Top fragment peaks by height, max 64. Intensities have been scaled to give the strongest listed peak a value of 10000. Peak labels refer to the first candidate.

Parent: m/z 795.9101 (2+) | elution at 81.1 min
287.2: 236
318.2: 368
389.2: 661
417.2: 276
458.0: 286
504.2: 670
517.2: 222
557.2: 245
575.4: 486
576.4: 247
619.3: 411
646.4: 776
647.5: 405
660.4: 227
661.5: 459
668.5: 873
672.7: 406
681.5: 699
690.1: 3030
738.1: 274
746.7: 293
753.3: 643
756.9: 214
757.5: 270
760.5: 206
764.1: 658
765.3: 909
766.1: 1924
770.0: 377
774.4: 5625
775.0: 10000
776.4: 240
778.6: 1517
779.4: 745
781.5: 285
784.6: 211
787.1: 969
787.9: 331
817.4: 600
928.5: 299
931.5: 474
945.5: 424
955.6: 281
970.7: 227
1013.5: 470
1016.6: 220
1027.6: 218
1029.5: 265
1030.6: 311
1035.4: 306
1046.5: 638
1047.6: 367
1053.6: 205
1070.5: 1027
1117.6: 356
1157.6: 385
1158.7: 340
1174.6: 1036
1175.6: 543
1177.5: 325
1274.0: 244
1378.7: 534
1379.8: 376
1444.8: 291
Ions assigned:
y3 389.2
y4 504.2
y5 575.4
y6 646.4
y7 817.4
y8 931.5
y9 1046.5
y10 1117.6
y11 1174.6
y13 1378.7
y13 2+ 690.1
b4 417.2
b7 660.4
b8 774.4
b9 945.5
b10 1016.6
b14 1444.8
y5-H2O 557.2
y9-NH3 1029.5
y11-NH3 1157.6
b9-NH3 928.5
b11-NH3 1070.5
a6 517.2
precursor-H2O 2+ 787.1
y5 M+1 576.4
y6 M+1 647.5
y9 M+1 1047.6
y11-NH3 M+1 1158.7
y11 M+1 1175.6
y13 M+1 1379.8
Peptide: VIGFGADNK[Carbamyl]AADLEK (confidence 90%)
Modifications: carbamylation on K9; Theoretical neutral mass: 1589.8049 Da; From protein: ATP-dependent Clp protease ATP-binding subunit ClpX (clpX, P50866); Position in protein: 263-277; Organism: Bacillus subtilis; Precursor neutral mass: 1589.806 Da

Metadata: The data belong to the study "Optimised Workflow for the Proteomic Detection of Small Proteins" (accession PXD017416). Biological source: Bacillus subtilis subsp. subtilis str. 168. Sample details: strain: 168 trp+; material: cells; extract: Lys-C digest; method: LTQ Orbitrap Elite, CID. How were the ions fragmented? By CID. Fragment tolerance: 0.5 m/z.